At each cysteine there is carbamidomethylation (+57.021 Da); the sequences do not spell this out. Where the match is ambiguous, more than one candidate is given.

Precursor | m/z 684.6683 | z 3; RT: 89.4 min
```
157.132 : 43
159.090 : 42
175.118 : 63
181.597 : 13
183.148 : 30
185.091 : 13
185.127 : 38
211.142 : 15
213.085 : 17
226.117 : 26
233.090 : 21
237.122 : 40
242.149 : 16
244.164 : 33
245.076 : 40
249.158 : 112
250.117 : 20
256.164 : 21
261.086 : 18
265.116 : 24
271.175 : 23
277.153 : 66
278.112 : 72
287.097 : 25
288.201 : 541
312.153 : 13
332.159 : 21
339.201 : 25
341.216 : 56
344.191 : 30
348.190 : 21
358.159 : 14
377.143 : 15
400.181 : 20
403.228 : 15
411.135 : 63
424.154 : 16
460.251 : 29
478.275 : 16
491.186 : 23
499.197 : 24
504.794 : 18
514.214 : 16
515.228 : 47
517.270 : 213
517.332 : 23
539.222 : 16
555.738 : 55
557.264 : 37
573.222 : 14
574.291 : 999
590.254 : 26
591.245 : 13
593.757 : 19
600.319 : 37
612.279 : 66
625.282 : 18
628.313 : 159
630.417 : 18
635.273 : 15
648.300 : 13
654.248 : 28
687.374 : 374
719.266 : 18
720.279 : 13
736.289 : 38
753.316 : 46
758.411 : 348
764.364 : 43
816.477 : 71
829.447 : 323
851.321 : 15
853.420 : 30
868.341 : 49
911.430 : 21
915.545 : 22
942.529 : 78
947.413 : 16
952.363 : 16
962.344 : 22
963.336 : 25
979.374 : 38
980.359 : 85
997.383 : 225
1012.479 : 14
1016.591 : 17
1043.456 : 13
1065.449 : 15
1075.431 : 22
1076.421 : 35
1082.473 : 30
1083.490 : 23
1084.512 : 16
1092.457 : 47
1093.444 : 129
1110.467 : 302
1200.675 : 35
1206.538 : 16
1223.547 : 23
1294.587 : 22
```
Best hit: YNFNDVDELLAAIGGGDIR
Confidence: 99%
Could also be: none found
Modifications: none; Residues whose order the peaks leave open: Y1-N2, F3-N4
Interpreted peaks: 157.132 is int LA-CO | 175.118 is y1+ | 185.127 is int LA | 242.149 is int AIG | 245.076 is int DE | 250.117 is a2+ | 256.164 is int LAA | 261.086 is b2-NH3+ | 271.175 is y2-NH3+ | 278.112 is b2+ | 287.097 is int GGGD | 288.201 is y2+ | 344.191 is y7++ | 358.159 is int DEL | 377.143 is int FND | 403.228 is y3+ | 460.251 is y4+ | 491.186 is int NFND | 517.270 is y5+ | 539.222 is b4+ | 557.264 is y6-NH3+ | 574.291 is y6+ | 654.248 is b5+ | 687.374 is y7+ | 736.289 is b6-NH3+ | 753.316 is b6+ | 758.411 is y8+ | 829.447 is y9+ | 851.321 is b7-NH3+ | 868.341 is b7+ | 942.529 is y10+ | 979.374 is b8-H2O+ | 980.359 is b8-NH3+ | 997.383 is b8+ | 1082.473 is a9+ | 1092.457 is b9-H2O+ | 1093.444 is b9-NH3+ | 1110.467 is b9+ | 1223.547 is b10+ | 1294.587 is b11+

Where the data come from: Enzyme used for proteolysis: trypsin. Spectra were recorded on Orbitrap Fusion Lumos using HCD fragmentation.